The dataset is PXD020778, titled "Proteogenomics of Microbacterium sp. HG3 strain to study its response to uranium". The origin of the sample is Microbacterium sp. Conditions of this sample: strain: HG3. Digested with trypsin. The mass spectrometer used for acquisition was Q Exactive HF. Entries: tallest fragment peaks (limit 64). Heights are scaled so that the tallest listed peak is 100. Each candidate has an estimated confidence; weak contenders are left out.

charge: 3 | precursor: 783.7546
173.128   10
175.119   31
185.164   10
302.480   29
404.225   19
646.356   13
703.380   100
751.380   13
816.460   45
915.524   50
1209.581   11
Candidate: VGHAGTLDPMATGLLVIGIEGATR (prob. 0.90)
Elemental formula: C102H173N29O32S
Precursor error: -4.4 ppm
Matched intensity: 82%
Cleavages seen: 7 of 23
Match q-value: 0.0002
Precursor neutral mass: 2348.242 Da
Fragment ions:
173.128   10 (n/a)
175.119   31 (y1)
185.164   10 (n/a)
302.480   29 (n/a)
404.225   19 (y4)
646.356   13 (y6)
703.380   100 (y7)
751.380   13 (b8)
816.460   45 (y8)
915.524   50 (y9)
1209.581   11 (n/a)